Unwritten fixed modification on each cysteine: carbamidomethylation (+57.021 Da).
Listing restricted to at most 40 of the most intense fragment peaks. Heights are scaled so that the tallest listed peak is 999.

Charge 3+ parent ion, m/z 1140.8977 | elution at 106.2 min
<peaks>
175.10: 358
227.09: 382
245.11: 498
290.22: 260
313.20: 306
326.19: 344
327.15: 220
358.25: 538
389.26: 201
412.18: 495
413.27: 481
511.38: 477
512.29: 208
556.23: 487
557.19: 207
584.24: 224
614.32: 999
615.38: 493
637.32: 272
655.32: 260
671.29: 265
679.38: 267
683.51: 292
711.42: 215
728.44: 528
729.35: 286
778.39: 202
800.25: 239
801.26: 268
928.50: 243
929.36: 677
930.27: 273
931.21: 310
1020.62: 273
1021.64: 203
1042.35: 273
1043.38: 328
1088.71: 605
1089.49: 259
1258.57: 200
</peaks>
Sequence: GTSVYFPSQVVPM(+15.99)LPEVLSN(+0.98)GLCSLNPQVDR
Assignment confidence: more likely than not
Competing matches: GTSVYFPSQ(+0.98)VVPM(+15.99)LPEVLSNGLCSLNPQVDR [less likely]
Positional isomers that this scan does not fully resolve.
Observed mass: 3419.671 Da
Explained peaks (first sequence): 175.10 = y1, 290.22 = y2, 389.26 = y3, 614.32 = y5, 615.38 = y5 isotope, 637.32 = b6-H2O, 655.32 = b6, 711.42 = y6-NH3, 728.44 = y6, 729.35 = y6 isotope, 928.50 = y8, 1088.71 = y9, 1258.57 = y11

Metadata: Experimental condition: organism: Salmonella enterica serovar Typhimurium; material: cells; medium: M9CA medium with glucose. Proteins were proteolysed with trypsin. What were the spectra measured on? Orbitrap Fusion Lumos. Fragment masses are of low resolution, good to about 0.5 m/z.